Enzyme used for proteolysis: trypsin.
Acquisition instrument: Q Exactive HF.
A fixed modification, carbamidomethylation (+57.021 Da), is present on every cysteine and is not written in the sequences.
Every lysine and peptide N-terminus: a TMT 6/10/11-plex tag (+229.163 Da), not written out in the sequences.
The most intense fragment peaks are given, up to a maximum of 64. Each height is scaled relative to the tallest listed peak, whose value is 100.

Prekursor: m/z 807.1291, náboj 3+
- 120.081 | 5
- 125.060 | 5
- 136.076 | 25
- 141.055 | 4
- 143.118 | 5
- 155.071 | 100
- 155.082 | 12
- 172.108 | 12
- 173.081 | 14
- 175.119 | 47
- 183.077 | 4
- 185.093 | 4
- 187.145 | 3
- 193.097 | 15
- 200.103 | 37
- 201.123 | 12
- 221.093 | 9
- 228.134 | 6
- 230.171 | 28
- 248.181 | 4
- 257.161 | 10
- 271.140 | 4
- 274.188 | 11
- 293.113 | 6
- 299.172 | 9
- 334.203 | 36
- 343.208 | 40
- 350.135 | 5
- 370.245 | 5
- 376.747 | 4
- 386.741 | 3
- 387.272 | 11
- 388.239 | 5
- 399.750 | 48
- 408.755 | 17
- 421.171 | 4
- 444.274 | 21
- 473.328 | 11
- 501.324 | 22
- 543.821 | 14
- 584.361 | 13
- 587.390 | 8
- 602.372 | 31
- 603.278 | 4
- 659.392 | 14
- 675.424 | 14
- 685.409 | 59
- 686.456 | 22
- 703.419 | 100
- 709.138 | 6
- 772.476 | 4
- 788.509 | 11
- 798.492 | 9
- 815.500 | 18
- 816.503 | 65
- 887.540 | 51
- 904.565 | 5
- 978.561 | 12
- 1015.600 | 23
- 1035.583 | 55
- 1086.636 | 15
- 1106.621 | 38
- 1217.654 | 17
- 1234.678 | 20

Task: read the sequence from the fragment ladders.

Taking the precursor at m/z 807.1291 with its charge of 3+, we get a neutral mass of 2418.365 Da.

y-ion series, C-terminus onward, starting at 19.018 (water plus a proton):
y1 175.119: +156.101 = R
y2 274.188: +99.069 = V
y3 387.272: +113.084 = L/I
y5 587.390: +200.118 = possibly L/I + S, or T + V
y6 686.456: +99.066 = V
y7 815.500: +129.044 = E
y8 978.561: +163.061 = Y
y9 1035.583: +57.022 = G
y10 1106.621: +71.038 = A
y11 1234.678: +128.057 = Q
From: last y ion; to: whole peptide (MH+); difference: 1184.69 = an unread stretch

Reading from the N-terminal end, the b series starts at a proton (1.007):
b2 388.239: +387.232 = possibly A + S, or G + T, after taking off the terminal +229.16
b3 501.324: +113.085 = L/I
b4 602.372: +101.048 = T
b5 703.419: +101.047 = T
b6 816.503: +113.084 = L/I
b7 887.540: +71.037 = A
b8 1015.600: +128.060 = Q
b9 1086.636: +71.036 = A

The complement of y 1234.678 lies 99.07 from b 1086.636: V

Sequence with mass gaps: [387.232 Da]LTTLAQAVQAGYEV[200.118 Da]LVR. L stands for leucine or isoleucine, which have the same mass.

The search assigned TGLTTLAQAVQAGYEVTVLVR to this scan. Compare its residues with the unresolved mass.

- (tmt)-TG: calculated 387.232, observed 387.232
- TV: calculated 200.116, observed 200.118
Whole peptide: calculated 2418.369 Da, measured 2418.365.

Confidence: 99%
Assigned peaks:
175.119 → y1
274.188 → y2
387.272 → y3
587.390 → y5
686.456 → y6
815.500 → y7
978.561 → y8
1035.583 → y9
1106.621 → y10
1234.678 → y11
388.239 → b2
501.324 → b3
602.372 → b4
703.419 → b5
816.503 → b6
887.540 → b7
1015.600 → b8
1086.636 → b9
257.161 → y2-NH3
370.245 → y3-NH3
1217.654 → y11-NH3
584.361 → b4-H2O
685.409 → b5-H2O
798.492 → b6-H2O
473.328 → a3
675.424 → a5
788.509 → a6
172.108 → int(AQ-CO)
193.097 → int(GY-CO)
200.103 → int(AQ)
201.123 → int(VT)
221.093 → int(GY)
228.134 → int(VQ)
271.140 → int(AQA)
293.113 → int(YE)
299.172 → int(QAV)
350.135 → int(GYE)
421.171 → int(AGYE)
136.076 → immonium Y
230.171 → intact tag